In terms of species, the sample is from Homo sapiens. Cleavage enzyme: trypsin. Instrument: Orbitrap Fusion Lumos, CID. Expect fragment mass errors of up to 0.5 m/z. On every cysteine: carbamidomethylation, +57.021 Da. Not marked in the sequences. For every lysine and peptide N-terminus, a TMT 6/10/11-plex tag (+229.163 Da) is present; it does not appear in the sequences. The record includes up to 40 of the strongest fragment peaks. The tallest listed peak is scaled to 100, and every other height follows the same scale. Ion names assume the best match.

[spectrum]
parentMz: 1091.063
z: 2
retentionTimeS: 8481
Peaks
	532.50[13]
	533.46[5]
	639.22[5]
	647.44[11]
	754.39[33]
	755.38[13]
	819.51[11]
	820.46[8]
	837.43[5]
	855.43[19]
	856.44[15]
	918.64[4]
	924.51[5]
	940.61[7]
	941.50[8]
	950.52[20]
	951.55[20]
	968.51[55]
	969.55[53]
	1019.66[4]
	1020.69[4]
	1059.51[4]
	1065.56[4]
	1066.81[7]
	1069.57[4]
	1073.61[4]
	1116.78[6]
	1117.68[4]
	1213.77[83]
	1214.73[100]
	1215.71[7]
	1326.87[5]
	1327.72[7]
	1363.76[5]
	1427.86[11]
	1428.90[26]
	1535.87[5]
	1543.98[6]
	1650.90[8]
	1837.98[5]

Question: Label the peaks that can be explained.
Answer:
mz,ion
532.50,y3 +VGK
647.44,y4 +D
819.51,y6 +GD
918.64,y7 +V
1019.66,y8 +T
1116.78,y9 +P
1213.77,y10 +P
1326.87,y11 +L
1427.86,y12 +T
639.22,b3 +DYM
754.39,b4 +D
855.43,b5 +T
968.51,b6 +L
1065.56,b7 +P
837.43,b5-H2O
950.52,b6-H2O
951.55,b6-NH3
940.61,a6
533.46,y3 13C
755.38,b4 13C
1117.68,y9 13C

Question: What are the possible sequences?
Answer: DYMDTLPPTVGDDVGK
Reliability: secure

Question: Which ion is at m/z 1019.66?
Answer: The ion y8 accounts for m/z 1019.66: the last 8 residues (TVGDDVGK), charge 1+.